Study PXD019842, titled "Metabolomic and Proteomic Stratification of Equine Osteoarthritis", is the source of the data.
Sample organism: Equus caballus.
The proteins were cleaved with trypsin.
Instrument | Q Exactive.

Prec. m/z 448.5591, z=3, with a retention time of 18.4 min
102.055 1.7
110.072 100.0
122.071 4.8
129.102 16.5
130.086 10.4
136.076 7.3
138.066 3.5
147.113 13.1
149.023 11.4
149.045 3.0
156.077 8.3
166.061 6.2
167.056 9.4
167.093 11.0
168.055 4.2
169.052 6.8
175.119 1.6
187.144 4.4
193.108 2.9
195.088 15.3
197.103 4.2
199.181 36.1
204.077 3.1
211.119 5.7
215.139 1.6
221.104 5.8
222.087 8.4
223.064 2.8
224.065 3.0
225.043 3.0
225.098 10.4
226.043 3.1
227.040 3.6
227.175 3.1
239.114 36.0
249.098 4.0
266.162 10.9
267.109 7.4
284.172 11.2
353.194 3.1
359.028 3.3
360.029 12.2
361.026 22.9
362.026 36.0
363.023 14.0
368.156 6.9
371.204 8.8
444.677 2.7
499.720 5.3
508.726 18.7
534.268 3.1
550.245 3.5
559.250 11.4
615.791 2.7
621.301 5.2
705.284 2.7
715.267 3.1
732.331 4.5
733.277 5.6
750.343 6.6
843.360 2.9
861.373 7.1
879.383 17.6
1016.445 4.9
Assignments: 147.113: y1, 284.172: y2, 371.204: y3, 534.268: y4, 621.301: y5, 750.343: y6, 879.383: y7, 1016.445: y8, 508.726: y8 2+, 559.250: y9 2+, 615.791: y10 2+, 227.175: b2, 129.102: y1-H2O, 130.086: y1-NH3, 266.162: y2-H2O, 353.194: y3-H2O, 732.331: y6-H2O, 861.373: y7-H2O, 499.720: y8-H2O 2+, 550.245: y9-H2O 2+, 199.181: a2, 187.144: IT-CO internal, 197.103: SH-CO internal, 211.119: TH-CO internal, 215.139: IT internal, 221.104: TH-H2O internal, 225.098: SH internal, 239.114: TH internal, 249.098: HE-H2O internal, 267.109: HE internal, 368.156: THE internal, 102.055: Imm-E, 110.072: Imm-H, 136.076: Imm-Y
First choice: LITHEESYSHK [high]
Share of listed intensity explained: 64% | Bond coverage: 10 of 10 | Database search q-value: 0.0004 | Organism: Equus caballus | Neutral mass: 1342.655 Da